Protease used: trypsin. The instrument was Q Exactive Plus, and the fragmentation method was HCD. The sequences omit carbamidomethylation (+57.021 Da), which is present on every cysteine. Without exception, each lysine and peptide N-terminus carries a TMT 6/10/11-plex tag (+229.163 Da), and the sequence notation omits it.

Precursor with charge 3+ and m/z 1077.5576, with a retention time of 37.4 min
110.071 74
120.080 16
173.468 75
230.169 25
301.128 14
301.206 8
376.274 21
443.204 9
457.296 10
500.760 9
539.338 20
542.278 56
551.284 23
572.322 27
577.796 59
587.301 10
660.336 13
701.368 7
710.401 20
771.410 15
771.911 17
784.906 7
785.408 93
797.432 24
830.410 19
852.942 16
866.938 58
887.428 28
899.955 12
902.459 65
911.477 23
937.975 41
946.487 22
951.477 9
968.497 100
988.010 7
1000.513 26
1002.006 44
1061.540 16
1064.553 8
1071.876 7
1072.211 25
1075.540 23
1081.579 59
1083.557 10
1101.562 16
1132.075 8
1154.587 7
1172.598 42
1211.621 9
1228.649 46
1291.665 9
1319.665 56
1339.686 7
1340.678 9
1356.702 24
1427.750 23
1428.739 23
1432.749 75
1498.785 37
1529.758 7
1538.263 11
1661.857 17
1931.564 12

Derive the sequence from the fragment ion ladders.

Precursor at m/z 1077.5576 and 3+, hence neutral mass 3229.651 Da.

Starting from water plus a proton (19.018), the y series reads from the C-terminus:
y1 376.274: +357.256 = K(+229.16)
y2 539.338: +163.064 = Y
y4 710.401: +171.063 = possibly G + N
y5 797.432: +87.031 = S
y6 911.477: +114.045 = N
y7 968.497: +57.020 = G
y8 1081.579: +113.082 = L/I
y9 1228.649: +147.070 = F
y10 1356.702: +128.053 = Q
y11 1427.750: +71.048 = A
y12 1498.785: +71.035 = A
y13 1661.857: +163.072 = Y
MH+ minus the last y ion: 1568.80 = an unassigned stretch

b series, reading in from the N-terminus, initial value a proton (1.007):
b1 301.206: +300.199 = A with the terminal +229.16
b ion 457.296: +156.090 = possibly R, or G + V
b ion 572.322: +115.026 = D
b ion 701.368: +129.046 = E
b ion 830.410: +129.042 = E
b ion 887.428: +57.018 = G
b ion 1000.513: +113.085 = L/I
b ion 1101.562: +101.049 = T
b ion 1172.598: +71.036 = A
b ion 1319.665: +147.067 = F
b ion 1432.749: +113.084 = L/I

The complement of y 1661.857 lies 137.06 from b 1432.749: H

That gives A(156.090 Da)DEEGLTAFLHYAAQFLGNS(171.063 Da)YK; these steps do not settle the rest. Read L as L or I.

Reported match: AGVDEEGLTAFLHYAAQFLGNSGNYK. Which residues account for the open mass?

156.090 = GV (calculated 156.090)
171.063 = GN (calculated 171.064)
Total: 3229.645 Da calculated, 3229.651 Da from the precursor.

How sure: high
Peak annotations: immonium H at 110.071, immonium F at 120.080, intact tag at 230.169, int(HY) at 301.128, b1 at 301.206, y1 at 376.274, int(HYAA) at 443.204, b3 at 457.296, y2 at 539.338, b4 at 572.322, b5 at 701.368, y4 at 710.401, b13^2+ at 785.408, y5 at 797.432, b6 at 830.410, b14^2+ at 866.938, b7 at 887.428, y14^2+ at 899.955, b15^2+ at 902.459, y6 at 911.477, b16^2+ at 937.975, y7-17 at 951.477, y7 at 968.497, b8 at 1000.513, b17^2+ at 1002.006, y8-17 at 1064.553, precursor-17^3+ at 1071.876, precursor-17^3+ isotope at 1072.211, b18^2+ at 1075.540, y8 at 1081.579, b9-18 at 1083.557, b9 at 1101.562, b19^2+ at 1132.075, b10-18 at 1154.587, b10 at 1172.598, y9-17 at 1211.621, y9 at 1228.649, a11 at 1291.665, b11 at 1319.665, y10-17 at 1339.686, y10-17 isotope at 1340.678, y10 at 1356.702, y11 at 1427.750, b12 at 1432.749, y12 at 1498.785, y13 at 1661.857